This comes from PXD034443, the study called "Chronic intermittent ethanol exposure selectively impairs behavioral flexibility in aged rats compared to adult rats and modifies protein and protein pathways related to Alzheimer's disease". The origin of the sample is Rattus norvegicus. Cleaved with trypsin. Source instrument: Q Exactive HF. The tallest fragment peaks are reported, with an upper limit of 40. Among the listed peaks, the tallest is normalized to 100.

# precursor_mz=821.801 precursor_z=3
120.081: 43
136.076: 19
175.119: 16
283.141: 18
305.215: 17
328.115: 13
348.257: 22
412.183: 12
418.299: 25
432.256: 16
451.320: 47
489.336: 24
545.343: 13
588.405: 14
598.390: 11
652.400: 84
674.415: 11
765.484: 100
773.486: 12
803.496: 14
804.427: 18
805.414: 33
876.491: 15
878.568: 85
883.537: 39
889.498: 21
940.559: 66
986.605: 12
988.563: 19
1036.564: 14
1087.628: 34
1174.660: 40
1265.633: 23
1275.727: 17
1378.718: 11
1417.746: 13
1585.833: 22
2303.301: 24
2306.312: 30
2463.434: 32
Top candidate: [+304.2071]-IAYILPANESFGPLQISLGR
Est. probability: 99%
Modifications: a TMTpro tag on the N-terminus
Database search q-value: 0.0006
Fragment ions:
175.12 y1
432.26 y4
545.34 y5
883.54 y8
940.56 y9
1087.63 y10
1174.66 y11
1417.75 y13
1585.83 y15
418.30 b1
489.34 b2
652.40 b3
765.48 b4
878.57 b5
283.14 int(PAN)
412.18 int(PANE)
120.08 imm F
136.08 imm Y
305.22 tag ion